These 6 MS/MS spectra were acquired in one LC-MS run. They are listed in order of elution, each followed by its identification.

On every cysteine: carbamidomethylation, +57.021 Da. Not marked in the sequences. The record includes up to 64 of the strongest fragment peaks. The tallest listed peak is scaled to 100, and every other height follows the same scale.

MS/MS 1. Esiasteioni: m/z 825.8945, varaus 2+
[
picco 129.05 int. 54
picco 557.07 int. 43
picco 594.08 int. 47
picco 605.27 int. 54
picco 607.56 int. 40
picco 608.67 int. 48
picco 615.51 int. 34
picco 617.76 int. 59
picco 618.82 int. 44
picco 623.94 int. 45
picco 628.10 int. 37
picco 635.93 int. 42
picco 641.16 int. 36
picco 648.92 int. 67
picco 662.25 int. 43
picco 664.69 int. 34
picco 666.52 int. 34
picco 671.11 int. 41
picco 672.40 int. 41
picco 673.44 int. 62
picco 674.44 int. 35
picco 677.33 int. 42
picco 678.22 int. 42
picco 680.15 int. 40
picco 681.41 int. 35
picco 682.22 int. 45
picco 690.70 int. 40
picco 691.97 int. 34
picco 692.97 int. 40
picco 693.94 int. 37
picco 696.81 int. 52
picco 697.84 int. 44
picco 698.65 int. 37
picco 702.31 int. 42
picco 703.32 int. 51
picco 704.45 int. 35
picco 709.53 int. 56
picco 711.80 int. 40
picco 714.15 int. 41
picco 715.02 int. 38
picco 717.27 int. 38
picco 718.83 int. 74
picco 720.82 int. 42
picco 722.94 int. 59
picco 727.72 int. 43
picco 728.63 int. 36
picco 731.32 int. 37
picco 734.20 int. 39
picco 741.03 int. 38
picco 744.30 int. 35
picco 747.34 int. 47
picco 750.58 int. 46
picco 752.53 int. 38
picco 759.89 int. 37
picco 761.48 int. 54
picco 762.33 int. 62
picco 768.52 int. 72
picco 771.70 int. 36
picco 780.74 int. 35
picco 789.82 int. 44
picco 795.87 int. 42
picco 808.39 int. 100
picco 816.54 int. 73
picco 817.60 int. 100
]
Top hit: DVKDKETTENENTK
Estimated confidence: almost certain, 99%
Fragment assignments:
- 605.27: y5
- 734.20: y6

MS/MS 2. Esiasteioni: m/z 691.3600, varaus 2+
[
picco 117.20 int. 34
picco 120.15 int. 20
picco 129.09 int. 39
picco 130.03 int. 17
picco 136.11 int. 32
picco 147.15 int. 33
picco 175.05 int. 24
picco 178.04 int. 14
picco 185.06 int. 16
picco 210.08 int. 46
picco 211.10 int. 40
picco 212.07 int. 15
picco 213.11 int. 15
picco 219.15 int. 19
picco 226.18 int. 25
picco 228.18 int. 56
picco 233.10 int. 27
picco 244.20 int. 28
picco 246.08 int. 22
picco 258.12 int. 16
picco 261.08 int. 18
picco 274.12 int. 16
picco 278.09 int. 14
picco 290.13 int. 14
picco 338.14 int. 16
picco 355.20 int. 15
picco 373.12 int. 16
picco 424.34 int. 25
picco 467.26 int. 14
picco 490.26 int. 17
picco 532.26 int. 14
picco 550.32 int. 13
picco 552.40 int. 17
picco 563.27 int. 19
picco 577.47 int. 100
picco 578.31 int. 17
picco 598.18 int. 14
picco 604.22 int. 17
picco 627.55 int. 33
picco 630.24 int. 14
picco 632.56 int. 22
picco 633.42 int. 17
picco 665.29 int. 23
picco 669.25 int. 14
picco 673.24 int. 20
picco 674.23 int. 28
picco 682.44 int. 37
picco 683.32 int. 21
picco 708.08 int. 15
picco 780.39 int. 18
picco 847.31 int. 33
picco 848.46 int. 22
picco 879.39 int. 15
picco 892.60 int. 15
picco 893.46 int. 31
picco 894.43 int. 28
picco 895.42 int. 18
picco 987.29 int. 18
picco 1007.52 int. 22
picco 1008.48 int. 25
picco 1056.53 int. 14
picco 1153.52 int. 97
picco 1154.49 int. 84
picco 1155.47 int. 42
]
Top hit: VQPYLDDFQKK at M+1
Estimated confidence: highly likely, 90%
Fragment assignments:
- 577.47: y9²⁺
- 1153.52: y9
- 1154.49: y9+i
- 228.18: b2
- 210.08: b2-H2O
- 129.09: y1-H2O
- 147.15: y1
- 136.11: imm(Y)
- 893.46: y7
- 665.29: y5
- 120.15: imm(F)
- 780.39: y6
- 258.12: y2-NH3
- 1056.53: y8
- 532.26: y4-H2O
- 550.32: y4

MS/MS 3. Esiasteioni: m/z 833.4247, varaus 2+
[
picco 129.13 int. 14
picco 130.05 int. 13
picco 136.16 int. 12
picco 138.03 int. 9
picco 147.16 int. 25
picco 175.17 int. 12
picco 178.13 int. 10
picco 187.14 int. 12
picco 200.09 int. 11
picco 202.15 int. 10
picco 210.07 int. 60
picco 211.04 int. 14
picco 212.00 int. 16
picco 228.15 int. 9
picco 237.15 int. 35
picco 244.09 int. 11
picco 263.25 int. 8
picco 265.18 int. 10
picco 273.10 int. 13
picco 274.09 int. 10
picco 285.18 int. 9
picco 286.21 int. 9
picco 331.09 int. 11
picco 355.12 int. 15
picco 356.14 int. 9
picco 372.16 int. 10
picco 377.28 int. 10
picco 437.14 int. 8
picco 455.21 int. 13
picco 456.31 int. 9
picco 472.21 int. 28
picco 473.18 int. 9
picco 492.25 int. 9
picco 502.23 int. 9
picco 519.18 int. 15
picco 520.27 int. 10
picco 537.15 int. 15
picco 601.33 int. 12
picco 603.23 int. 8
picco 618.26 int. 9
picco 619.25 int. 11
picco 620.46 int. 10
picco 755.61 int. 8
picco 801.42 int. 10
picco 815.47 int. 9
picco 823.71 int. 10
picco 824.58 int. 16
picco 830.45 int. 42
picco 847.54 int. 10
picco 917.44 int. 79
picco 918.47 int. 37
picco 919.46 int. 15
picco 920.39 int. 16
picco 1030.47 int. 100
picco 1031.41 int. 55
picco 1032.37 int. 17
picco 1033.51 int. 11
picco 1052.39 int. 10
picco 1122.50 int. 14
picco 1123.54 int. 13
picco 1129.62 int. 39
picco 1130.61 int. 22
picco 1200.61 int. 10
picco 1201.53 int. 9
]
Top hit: TYSNAVISPNLETTR
Estimated confidence: almost certain, 99%
Fragment assignments:
- 1030.47: y9
- 917.44: y8
- 1031.41: y9+i
- 830.45: y7
- 1129.62: y10
- 918.47: y8+i
- 237.15: a2
- 1130.61: y10+i
- 824.58: precursor-H2O²⁺
- 519.18: b5-H2O
- 537.15: b5
- 601.33: y5-H2O or y11²⁺
- 175.17: y1
- 136.16: imm(Y)
- 619.25: b6-NH3 or y5
- 1200.61: y11
- 265.18: b2
- 377.28: y3
- 618.26: b6-H2O
- 1201.53: y11+i

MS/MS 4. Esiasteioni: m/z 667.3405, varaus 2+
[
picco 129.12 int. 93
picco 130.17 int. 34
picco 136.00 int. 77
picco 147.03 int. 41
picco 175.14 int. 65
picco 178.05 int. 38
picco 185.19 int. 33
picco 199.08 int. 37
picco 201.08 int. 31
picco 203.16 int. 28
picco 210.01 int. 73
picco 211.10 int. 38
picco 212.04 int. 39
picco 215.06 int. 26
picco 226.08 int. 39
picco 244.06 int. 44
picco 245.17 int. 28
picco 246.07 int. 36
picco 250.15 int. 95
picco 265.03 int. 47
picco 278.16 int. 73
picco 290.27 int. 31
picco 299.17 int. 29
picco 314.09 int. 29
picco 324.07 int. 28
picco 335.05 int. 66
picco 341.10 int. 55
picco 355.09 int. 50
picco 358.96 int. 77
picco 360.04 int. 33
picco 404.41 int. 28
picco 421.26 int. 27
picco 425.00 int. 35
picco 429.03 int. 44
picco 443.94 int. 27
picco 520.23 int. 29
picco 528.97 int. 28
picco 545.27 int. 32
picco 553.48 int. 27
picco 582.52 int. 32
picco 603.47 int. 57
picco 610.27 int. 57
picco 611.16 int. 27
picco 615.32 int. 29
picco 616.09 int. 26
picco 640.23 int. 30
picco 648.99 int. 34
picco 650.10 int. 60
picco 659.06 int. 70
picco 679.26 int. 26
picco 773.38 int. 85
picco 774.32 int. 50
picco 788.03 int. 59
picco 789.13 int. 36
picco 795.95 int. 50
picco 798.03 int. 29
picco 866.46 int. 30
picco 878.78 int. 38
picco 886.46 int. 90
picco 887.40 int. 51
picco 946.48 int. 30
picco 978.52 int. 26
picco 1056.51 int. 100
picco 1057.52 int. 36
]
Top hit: NYGLLYCFRK
Estimated confidence: almost certain, 99%
Fragment assignments:
- 1056.51: y8
- 250.15: a2
- 886.46: y6
- 773.38: y5
- 136.00: imm(Y)
- 278.16: b2
- 335.05: b3
- 610.27: y4
- 887.40: y6+i
- 774.32: y5+i
- 147.03: y1
- 1057.52: y8+i
- 528.97: y8²⁺
- 611.16: y4+i
- 443.94: y6²⁺

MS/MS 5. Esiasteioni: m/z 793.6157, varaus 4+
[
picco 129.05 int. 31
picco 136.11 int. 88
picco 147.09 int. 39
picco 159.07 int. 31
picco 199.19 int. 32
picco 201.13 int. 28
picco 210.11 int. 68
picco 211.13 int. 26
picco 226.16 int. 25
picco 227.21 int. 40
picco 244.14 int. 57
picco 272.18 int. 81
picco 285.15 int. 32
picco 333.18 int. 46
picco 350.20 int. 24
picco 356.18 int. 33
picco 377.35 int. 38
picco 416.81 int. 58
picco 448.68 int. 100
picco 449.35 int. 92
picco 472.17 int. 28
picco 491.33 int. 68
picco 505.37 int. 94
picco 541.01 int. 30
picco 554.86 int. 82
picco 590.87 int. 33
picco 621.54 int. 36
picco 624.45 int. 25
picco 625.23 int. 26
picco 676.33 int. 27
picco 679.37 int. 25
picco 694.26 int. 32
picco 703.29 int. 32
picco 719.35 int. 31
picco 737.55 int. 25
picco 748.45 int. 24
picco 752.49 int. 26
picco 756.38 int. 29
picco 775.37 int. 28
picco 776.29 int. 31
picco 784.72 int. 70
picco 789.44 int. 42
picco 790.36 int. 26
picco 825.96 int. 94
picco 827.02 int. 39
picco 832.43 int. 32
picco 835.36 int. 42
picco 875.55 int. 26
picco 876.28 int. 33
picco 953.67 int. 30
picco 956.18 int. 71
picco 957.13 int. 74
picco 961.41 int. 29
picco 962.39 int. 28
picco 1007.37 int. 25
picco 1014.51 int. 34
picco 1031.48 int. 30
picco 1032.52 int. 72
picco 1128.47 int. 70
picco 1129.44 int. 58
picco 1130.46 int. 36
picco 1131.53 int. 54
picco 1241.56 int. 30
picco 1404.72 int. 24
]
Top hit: HFDM[+15.9949]PHDIVASEDGTVYIGDAHTNTVWK
Estimated confidence: almost certain, 99%
Fragment assignments:
- 448.68: b7²⁺
- 505.37: b8²⁺
- 136.11: imm(Y)
- 554.86: b9²⁺ or y15³⁺
- 1032.52: y19²⁺
- 784.72: b14²⁺
- 1128.47: y10
- 1129.44: y10+i
- 333.18: y2
- 789.44: precursor-H2O⁴⁺
- 147.09: y1
- 285.15: b2
- 129.05: y1-H2O
- 159.07: imm(W)
- 1241.56: y11
- 953.67: y17²⁺
- 775.37: b14-H2O²⁺
- 875.55: b16-H2O²⁺
- 752.49: y13²⁺
- 748.45: y6
- 1404.72: y12

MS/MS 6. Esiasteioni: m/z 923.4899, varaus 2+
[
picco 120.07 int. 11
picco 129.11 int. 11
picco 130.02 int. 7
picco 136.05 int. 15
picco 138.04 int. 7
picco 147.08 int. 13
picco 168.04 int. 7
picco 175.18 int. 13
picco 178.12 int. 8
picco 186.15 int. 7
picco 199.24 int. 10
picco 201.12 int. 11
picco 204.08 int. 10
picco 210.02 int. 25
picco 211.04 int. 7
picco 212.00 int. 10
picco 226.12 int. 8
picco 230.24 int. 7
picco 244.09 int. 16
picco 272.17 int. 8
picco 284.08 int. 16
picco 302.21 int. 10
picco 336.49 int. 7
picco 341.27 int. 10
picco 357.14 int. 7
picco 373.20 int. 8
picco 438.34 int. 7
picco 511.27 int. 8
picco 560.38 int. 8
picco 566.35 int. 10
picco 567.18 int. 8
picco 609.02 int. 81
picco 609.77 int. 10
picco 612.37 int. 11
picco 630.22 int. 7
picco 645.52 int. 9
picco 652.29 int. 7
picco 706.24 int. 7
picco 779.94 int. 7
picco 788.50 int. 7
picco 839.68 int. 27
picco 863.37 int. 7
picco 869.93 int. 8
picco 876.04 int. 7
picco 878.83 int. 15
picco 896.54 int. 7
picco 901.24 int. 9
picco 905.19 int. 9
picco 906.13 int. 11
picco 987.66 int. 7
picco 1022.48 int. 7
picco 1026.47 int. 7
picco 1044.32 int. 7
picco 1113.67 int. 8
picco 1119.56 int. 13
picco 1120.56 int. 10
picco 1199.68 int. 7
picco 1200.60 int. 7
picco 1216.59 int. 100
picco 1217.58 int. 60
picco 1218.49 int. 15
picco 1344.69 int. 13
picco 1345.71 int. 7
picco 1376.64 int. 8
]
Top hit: TSLAEGAPPGTLVATFSAR
Estimated confidence: highly likely, 90%
Fragment assignments:
- 1216.59: y12
- 609.02: y12²⁺
- 1217.58: y12+i
- 284.08: b3-H2O
- 1344.69: y14
- 175.18: y1
- 1119.56: y11
- 120.07: imm(F)
- 612.37: b7-H2O
- 302.21: b3
- 1120.56: y11+i
- 373.20: b4
- 560.38: y11²⁺
- 1345.71: y14+i
- 652.29: y6
- 863.37: b10-H2O
- 1022.48: y10
- 630.22: b7
- 1199.68: y12-NH3

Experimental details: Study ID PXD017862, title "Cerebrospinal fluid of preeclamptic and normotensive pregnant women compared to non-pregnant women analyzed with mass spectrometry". Sampled organism(s): Homo sapiens. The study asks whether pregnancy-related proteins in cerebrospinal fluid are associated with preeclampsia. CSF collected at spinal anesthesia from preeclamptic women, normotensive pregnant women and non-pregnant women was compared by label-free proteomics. Peptides were generated by digestion with trypsin. Tandem mass spectra were obtained on Orbitrap Fusion Lumos. The fragment scans are low resolution (about ±0.5 m/z).